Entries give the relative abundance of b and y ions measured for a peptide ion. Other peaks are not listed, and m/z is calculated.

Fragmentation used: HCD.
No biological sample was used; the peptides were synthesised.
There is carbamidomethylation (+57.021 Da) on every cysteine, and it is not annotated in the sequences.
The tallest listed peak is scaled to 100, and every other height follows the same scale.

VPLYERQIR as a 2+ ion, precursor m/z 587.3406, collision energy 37
175.1190 48 y1
197.1284 19 b2
286.6850 12 y4++
288.2030 5 y2
310.2125 5 b3
351.2063 2 y5++
416.2616 10 y3
432.7379 6 y6++
443.7427 1 b7++
473.2758 2 b4
489.2800 5 y7++
500.2847 1 b8++
537.8063 100 y8++
572.3627 9 y4
602.3184 2 b5
701.4053 3 y5
758.4196 7 b6
864.4686 6 y6
886.4781 6 b7
977.5527 7 y7
999.5622 6 b8
1074.6055 5 y8

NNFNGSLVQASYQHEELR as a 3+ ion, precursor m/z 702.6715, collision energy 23
175.1190 4 y1
229.0931 69 b2
288.2030 8 y2
342.1772 1 y5++
376.1616 34 b3
406.2065 1 y6++
417.2456 3 y3
487.7382 4 y7++
490.2045 6 b4
531.2542 6 y8++
546.2882 4 y4
547.2260 2 b5
566.7727 9 y9++
630.8020 23 y10++
634.2579 1 b6
680.3362 40 y11++
683.3471 8 y5
736.8782 25 y12++
747.3420 1 b7
780.3943 20 y13++
808.9050 62 y14++
811.4057 5 y6
865.9265 100 y15++
909.9057 1 b16++
939.4607 72 y16++
974.4690 4 y7
996.4821 2 y17++
1045.5061 1 b10
1061.5011 8 y8
1132.5382 8 y9
1260.5967 7 y10
1359.6652 2 y11
1472.7493 1 y12

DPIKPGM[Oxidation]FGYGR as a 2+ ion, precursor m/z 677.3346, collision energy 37
175.1190 58 y1
213.0870 85 b2
326.1711 28 b3
450.7053 12 y8++
452.2252 17 y4
514.7527 17 y9++
599.2936 12 y5
900.4033 100 y8
1028.4982 19 y9

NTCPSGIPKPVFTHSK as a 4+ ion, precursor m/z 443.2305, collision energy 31
147.1128 25 y1
216.0979 14 b2
234.1448 12 y2
240.1343 3 y6+++
347.5344 5 y9+++
371.2037 9 y3
408.2242 41 y7++
465.5979 22 y13+++
472.2514 15 y4
520.7980 26 y9++
577.3400 4 y10++
617.2348 3 b6
619.3198 27 y5
649.3668 15 y12++
697.8932 5 y13++
718.3882 14 y6
815.4410 100 y7
1040.5887 15 y9